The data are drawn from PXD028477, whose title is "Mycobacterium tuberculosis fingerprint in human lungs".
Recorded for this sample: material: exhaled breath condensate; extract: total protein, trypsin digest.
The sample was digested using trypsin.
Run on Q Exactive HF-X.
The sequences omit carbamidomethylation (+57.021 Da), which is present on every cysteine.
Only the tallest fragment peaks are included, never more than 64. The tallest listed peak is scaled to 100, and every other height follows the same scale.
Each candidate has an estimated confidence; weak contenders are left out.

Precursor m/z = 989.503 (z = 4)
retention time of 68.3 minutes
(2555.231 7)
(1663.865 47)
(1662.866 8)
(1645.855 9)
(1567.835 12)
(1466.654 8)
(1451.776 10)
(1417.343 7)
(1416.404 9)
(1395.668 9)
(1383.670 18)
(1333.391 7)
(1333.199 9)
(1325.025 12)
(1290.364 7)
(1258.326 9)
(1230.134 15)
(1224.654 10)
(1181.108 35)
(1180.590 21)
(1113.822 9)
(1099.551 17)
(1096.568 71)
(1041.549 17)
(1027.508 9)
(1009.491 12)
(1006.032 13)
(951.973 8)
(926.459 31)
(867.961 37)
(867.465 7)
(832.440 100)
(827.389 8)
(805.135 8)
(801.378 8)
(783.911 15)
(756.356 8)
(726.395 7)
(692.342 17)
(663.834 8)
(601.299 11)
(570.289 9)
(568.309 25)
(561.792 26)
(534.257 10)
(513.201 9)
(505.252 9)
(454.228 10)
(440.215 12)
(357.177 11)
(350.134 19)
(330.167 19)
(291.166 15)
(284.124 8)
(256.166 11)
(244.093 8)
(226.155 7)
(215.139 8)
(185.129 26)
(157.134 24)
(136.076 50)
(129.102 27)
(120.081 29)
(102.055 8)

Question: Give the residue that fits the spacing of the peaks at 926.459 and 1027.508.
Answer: The peaks are 101.049 apart, matching threonine (T) with residue mass 101.048.

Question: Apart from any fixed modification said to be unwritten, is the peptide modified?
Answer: Yes; deamidation on N25.

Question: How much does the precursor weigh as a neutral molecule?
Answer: Neutral mass: 3953.983 Da; formula: (m/z − 1.00728) × 4.

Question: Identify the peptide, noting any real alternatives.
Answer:
- AIAANEADAVTLDAGLVYDAYLAPN[Deamidated]NLKPVVAEFYGSK 0.95

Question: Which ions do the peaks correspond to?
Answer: y3 at 291.166, y4 at 454.228, y5 at 601.299, y7 at 801.378, y10 at 1096.568, y11 at 1224.654, y13 at 1451.776, y13²⁺ at 726.395, y14²⁺ at 783.911, y15 at 1663.865, y15²⁺ at 832.440, y16²⁺ at 867.961, y18²⁺ at 1006.032, y19²⁺ at 1041.549, y21²⁺ at 1180.590, y22²⁺ at 1230.134, b2 at 185.129, b3 at 256.166, b6 at 570.289, b8 at 756.356, b9 at 827.389, b10 at 926.459, b11 at 1027.508, b15 at 1383.670, y1-H2O at 129.102, y15-H2O at 1645.855, b11-H2O at 1009.491, a2 at 157.134, internal TL at 215.139, internal KP at 226.155, internal NE at 244.093, internal APN[Deamidated] at 284.124, internal TLD at 330.167, internal YDA at 350.134, internal ADAV at 357.177, internal PN[Deamidated]NL at 440.215, internal YDAY at 513.201, internal PN[Deamidated]NLK at 568.309, immonium E at 102.055, immonium F at 120.081, immonium Y at 136.076

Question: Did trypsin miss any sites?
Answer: Missed cleavages: none.

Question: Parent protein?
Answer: Serotransferrin (TF, P02787, Homo sapiens), residues 70 to 107.